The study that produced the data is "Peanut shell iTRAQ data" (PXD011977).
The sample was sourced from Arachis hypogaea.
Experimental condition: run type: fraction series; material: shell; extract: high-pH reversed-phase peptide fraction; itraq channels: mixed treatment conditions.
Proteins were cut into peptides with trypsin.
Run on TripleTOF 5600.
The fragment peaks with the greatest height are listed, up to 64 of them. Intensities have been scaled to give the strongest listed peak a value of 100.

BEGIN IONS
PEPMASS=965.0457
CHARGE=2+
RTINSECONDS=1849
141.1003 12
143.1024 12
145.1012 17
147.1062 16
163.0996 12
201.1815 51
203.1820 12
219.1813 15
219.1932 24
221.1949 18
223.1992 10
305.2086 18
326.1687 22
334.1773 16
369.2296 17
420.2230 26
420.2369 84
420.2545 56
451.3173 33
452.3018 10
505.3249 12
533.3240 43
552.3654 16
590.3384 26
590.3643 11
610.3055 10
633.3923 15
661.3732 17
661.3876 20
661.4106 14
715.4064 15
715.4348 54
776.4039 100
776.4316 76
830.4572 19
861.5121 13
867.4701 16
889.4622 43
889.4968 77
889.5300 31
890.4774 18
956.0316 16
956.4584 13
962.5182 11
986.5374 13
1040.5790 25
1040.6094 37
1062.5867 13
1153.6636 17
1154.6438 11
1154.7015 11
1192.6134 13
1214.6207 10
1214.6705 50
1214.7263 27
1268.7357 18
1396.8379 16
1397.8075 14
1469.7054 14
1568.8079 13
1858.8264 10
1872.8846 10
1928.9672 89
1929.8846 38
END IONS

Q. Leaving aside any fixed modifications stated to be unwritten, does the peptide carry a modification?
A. Yes, modified as follows: an iTRAQ 8-plex tag on the N-terminus and an iTRAQ 8-plex tag on K12.

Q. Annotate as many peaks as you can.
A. [(451.3173, "y1"), (552.3654, "y2"), (715.4348, "y3"), (830.4572, "y4"), (1040.5790, "y6"), (1153.6636, "y7"), (420.2369, "b1"), (533.3240, "b2"), (590.3384, "b3"), (661.3876, "b4"), (776.4039, "b5"), (889.4968, "b6"), (986.5374, "b7"), (1214.6705, "b9"), (661.3732, "y9-H2O++"), (505.3249, "a2"), (956.0316, "p-H2O++"), (326.1687, "int(DLP)")]

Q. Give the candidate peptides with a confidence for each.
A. [iTRAQ8plex]-DLGADLPIDYTK[iTRAQ8plex]
Chance of being right: 0.99

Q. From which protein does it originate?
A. Enoyl reductase (ER) domain-containing protein (Ahy_A06g029967, A0A445CUR8), residues 202 to 213.

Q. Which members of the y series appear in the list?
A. y1, y2, y3, y4, y6 and y7.